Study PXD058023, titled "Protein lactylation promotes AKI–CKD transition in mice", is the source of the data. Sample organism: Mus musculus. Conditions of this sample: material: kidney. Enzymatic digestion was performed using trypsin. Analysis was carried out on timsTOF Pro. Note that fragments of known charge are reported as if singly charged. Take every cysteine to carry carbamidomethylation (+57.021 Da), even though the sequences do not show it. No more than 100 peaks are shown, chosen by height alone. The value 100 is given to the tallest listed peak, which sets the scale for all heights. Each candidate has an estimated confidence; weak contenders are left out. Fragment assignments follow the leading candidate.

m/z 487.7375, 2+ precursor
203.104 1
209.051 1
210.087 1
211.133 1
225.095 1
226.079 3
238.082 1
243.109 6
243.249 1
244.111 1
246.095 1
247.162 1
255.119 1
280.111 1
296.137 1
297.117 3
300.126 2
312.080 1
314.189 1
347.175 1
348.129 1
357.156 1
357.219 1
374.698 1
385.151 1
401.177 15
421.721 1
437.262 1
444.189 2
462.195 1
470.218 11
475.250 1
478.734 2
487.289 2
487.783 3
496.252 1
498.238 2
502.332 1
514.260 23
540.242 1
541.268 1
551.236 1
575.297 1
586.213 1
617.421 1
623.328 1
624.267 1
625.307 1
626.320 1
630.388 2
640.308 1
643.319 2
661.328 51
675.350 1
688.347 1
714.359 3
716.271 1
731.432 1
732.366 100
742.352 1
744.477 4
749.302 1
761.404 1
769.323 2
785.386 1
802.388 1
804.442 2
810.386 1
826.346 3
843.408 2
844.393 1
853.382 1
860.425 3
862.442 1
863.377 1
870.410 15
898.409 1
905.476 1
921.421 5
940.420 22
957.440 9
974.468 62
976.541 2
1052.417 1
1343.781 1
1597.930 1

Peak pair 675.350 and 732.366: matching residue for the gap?
Gap: 57.016 | Match: glycine (G) | Residue mass: 57.021

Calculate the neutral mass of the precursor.
973.460 Da, from (m/z − 1.00728) × 2.

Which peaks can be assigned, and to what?
y4 = 401.177, y5 +L = 514.260, y6 +F = 661.328, y8 +QA = 860.425, b2 +NQ = 243.109, b6 = 675.350, b7 +G = 732.366, y5-H2O = 496.252, y6-H2O = 643.319, b2-H2O = 225.095, b2-NH3 = 226.079, b3-H2O = 296.137, b3-NH3 = 297.117, b4-NH3 = 444.189, b7-H2O = 714.359, parent-H2O(2+) = 478.734, parent = 974.468, b2 13C = 244.111

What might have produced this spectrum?
NQAFLTGSH [0.99]